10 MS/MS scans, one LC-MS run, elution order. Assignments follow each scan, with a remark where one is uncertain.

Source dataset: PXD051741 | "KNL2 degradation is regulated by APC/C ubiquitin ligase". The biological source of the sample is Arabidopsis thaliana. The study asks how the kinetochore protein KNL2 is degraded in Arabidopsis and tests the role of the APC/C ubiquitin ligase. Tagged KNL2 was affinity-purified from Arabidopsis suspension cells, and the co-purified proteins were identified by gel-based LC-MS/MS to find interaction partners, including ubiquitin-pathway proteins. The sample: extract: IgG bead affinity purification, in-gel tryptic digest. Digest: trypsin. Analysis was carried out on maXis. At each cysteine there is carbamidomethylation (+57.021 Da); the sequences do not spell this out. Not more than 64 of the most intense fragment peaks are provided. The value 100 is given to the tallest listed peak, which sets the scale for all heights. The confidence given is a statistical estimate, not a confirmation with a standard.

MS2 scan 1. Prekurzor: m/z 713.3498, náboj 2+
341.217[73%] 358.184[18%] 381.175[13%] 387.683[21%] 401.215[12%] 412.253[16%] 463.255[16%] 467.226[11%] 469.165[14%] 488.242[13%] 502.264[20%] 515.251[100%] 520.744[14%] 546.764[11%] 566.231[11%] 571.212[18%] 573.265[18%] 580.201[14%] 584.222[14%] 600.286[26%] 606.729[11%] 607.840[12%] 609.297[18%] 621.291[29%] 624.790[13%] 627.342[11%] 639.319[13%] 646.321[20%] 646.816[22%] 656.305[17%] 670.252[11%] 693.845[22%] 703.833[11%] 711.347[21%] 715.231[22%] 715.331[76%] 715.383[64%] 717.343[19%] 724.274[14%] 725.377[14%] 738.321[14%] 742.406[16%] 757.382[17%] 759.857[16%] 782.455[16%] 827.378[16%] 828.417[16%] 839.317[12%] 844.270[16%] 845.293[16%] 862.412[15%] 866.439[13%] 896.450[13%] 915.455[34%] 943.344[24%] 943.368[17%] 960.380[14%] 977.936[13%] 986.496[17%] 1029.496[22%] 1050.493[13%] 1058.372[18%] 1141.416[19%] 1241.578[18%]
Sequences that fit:
  LAPDPASQSASPER, 90%
Ion assignments:
515.251: y10++
621.291: y12++
1029.496: y10
646.321: y6
1241.578: y12
488.242: y4
401.215: y3

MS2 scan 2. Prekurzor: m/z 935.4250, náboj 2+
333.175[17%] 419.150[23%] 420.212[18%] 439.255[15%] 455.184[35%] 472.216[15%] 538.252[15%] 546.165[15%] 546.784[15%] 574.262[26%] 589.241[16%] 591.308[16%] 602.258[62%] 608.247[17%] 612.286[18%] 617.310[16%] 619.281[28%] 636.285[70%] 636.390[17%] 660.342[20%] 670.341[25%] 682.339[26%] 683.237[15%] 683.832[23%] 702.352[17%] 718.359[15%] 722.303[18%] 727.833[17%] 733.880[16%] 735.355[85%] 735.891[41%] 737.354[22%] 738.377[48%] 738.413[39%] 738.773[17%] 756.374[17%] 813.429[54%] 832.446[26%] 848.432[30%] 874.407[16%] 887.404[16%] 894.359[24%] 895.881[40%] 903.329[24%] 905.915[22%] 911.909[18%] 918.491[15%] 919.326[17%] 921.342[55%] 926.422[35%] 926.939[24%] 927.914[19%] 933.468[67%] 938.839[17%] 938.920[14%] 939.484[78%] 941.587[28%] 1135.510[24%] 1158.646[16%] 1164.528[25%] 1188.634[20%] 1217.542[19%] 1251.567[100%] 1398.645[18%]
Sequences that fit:
  AATNNFSSDNIVSESGEK, 90%
Ion assignments:
1251.567: y12
735.355: y7
636.285: y6
602.258: b6-NH3
455.184: b5-NH3
926.422: parent-H2O++
848.432: y8
619.281: b6
574.262: y11-NH3++
1164.528: y11
1135.510: b11
1217.542: b12-NH3
420.212: y4
1398.645: y13
333.175: y3
472.216: b5

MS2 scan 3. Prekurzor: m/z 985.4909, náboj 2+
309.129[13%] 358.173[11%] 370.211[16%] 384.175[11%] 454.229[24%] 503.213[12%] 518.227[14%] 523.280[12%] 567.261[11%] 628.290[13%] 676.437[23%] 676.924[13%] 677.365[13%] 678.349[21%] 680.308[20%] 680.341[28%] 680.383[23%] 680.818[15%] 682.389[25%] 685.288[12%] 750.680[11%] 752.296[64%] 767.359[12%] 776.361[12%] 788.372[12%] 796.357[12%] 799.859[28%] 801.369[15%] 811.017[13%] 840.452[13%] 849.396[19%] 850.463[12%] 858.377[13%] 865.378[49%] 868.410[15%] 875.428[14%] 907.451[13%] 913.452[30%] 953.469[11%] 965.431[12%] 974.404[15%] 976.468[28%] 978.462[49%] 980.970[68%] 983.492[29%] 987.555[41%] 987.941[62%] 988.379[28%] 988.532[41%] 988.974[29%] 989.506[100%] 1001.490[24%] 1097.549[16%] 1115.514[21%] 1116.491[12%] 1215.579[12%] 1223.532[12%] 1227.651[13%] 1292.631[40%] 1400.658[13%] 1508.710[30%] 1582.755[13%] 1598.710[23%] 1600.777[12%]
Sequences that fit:
  AGQIVTWVSDPM[+15.9949]HGNTIK, 60%
Ion assignments:
913.452: y8
1115.514: y10
370.211: b4
1582.755: y14-H2O
1400.658: y12
796.357: b15-H2O++
1600.777: y14

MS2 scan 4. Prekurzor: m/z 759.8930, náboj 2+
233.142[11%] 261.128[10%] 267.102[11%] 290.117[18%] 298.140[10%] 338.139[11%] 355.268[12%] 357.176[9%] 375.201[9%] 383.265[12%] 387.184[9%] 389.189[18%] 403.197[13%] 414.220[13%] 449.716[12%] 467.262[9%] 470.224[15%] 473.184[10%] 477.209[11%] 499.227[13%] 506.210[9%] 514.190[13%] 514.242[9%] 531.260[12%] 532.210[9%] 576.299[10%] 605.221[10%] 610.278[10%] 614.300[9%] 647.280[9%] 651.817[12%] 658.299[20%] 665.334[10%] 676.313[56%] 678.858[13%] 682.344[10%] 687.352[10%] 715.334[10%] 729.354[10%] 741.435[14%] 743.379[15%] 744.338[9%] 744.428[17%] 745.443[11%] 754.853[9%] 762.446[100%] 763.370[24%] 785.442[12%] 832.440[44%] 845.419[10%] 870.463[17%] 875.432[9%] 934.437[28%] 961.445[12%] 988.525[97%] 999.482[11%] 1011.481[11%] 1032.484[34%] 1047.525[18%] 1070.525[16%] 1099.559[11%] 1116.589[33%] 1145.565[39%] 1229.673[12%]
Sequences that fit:
  AAM[+15.9949]LQGVSEVAEAVK, 90%
Ion assignments:
988.525: y10
832.440: y8
1116.589: y11
290.117: b3
403.197: b4
1229.673: y12
531.260: b5
1099.559: y11-NH3
687.352: b7
387.184: internal SEVA
467.262: b5-CH4SO

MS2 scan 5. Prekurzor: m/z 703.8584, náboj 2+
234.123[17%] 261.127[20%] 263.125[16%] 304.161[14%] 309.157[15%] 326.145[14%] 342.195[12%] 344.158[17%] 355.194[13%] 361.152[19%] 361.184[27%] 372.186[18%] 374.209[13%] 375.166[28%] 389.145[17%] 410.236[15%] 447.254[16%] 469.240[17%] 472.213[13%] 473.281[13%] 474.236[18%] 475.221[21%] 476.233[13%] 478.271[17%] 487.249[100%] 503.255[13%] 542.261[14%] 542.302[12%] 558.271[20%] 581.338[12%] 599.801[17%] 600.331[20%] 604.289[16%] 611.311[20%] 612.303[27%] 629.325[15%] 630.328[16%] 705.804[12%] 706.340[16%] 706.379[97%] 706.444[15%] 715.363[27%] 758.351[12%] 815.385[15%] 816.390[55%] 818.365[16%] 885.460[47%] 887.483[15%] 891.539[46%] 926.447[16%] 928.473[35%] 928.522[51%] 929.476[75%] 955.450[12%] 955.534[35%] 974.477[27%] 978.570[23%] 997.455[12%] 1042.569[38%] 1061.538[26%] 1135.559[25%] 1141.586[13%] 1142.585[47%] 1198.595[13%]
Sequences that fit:
  TGISYGLDLPENK, 90%
Ion assignments:
487.249: y4
885.460: y8
715.363: y6
1135.559: y10
600.331: y5
372.186: y3-H2O
469.240: y4-H2O

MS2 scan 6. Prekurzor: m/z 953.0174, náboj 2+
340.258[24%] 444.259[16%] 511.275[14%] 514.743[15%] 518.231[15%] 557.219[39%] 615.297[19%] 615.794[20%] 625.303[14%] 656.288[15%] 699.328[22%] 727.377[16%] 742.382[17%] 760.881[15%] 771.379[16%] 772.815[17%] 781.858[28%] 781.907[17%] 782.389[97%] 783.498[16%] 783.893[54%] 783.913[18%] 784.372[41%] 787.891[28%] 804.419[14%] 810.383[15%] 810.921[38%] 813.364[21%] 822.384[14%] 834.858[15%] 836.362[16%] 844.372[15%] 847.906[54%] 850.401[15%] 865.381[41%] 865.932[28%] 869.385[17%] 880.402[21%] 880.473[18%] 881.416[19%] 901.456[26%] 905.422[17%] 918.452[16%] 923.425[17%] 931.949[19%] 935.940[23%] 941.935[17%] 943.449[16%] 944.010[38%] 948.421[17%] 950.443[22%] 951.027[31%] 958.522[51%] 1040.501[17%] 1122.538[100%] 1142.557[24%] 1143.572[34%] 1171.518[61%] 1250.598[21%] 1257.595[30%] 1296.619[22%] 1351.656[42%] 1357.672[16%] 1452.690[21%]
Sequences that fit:
  LLIITTQPYTDDDIRK, 90%
Ion assignments:
1122.538: y9
1351.656: y11
944.010: parent-H2O++
340.258: b3
1250.598: y10
1452.690: y12
1357.672: b12-NH3
783.498: b7

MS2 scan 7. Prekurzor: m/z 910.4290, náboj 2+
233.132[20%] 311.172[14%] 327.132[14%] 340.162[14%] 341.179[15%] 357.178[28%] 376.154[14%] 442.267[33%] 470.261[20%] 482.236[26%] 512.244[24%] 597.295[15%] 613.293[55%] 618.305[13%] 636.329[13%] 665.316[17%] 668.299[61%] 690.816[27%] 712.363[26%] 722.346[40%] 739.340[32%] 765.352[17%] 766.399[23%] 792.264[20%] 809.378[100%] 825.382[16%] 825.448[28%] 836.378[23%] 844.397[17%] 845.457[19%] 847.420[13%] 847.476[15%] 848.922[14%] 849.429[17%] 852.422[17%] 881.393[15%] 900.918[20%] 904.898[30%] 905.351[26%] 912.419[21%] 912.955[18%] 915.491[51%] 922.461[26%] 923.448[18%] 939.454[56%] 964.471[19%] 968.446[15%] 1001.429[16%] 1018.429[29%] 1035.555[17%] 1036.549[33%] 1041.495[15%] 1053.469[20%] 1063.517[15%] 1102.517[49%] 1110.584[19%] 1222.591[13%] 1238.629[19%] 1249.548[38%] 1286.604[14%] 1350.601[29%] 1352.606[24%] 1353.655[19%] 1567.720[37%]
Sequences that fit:
  LADGITM[+15.9949]YSIAADSYGR, 99%
Ion assignments:
668.299: y6
939.454: y9
1102.517: y10
1249.548: y11
442.267: a5
739.340: y7
1350.601: y12
357.178: b4
482.236: y4
470.261: b5
852.422: y8
968.446: b9
1063.517: b10-H2O
1286.604: y12-CH4SO

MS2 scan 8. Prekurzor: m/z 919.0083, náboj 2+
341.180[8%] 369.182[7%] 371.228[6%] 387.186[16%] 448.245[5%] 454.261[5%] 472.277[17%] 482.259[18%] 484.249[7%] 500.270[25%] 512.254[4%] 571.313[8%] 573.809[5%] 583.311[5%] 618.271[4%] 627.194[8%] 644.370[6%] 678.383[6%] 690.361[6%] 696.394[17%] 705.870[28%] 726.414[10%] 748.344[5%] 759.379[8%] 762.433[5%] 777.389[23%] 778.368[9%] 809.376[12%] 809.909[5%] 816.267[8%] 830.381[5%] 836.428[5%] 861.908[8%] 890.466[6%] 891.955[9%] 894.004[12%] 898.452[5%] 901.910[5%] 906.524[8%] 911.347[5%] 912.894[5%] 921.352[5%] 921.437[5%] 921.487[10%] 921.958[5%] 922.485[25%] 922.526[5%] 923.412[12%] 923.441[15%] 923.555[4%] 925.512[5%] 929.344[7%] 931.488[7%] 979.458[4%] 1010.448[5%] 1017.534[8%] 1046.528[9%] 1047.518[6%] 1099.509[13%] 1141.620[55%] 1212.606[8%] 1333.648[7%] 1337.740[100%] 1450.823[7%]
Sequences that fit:
  EGTVLPVPISAEPVSSVR, 90%
Ion assignments:
1337.740: y13
1141.620: y11
500.270: b5
482.259: b5-H2O
472.277: a5
696.394: b7
387.186: b4
571.313: y11++
906.524: b9
1450.823: y14
931.488: y9
644.370: y6
371.228: internal GTVL
678.383: b7-H2O

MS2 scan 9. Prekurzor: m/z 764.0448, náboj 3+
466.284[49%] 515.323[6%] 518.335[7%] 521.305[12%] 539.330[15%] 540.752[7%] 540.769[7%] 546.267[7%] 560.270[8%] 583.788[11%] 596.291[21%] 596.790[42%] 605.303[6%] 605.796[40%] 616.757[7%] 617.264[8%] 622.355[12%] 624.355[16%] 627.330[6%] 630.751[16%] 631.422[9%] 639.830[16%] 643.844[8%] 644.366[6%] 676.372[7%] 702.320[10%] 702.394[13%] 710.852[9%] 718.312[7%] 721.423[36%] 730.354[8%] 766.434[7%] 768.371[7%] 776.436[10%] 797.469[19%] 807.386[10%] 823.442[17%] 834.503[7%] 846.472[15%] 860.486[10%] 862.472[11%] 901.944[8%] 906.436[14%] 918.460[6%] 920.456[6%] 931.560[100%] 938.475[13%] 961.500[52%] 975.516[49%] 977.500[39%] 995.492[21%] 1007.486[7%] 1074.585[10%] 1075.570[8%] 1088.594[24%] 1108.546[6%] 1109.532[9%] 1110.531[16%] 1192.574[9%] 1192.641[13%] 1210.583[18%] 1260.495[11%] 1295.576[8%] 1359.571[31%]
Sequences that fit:
  LYDDWM[+15.9949]HDPAVPIVTGFLGK, 90%
Ion assignments:
931.560: y9
466.284: y9++
721.423: y7
1359.571: b11
630.751: b10++
521.305: y5
622.355: y6
1260.495: b10
834.503: y8
1007.486: y18++

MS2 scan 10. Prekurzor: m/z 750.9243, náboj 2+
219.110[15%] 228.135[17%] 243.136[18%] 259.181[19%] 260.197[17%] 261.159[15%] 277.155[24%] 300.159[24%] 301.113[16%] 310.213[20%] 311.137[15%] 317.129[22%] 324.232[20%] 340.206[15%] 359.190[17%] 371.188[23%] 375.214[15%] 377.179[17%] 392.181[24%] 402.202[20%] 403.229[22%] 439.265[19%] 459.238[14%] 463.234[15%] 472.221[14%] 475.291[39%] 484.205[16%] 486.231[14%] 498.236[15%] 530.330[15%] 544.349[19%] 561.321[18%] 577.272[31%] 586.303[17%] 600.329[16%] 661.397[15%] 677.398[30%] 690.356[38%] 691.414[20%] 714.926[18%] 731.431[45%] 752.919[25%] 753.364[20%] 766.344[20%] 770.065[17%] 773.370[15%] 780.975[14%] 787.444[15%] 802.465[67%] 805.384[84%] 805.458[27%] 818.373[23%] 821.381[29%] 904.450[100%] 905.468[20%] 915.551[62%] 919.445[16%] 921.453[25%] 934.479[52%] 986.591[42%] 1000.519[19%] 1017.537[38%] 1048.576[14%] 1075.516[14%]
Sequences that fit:
  VGINMAIAAVVSDLK, 90%
Ion assignments:
802.465: y8
915.551: y9
731.431: y7
986.591: y10
561.321: y5
586.303: b6
260.197: y2
498.236: b5-NH3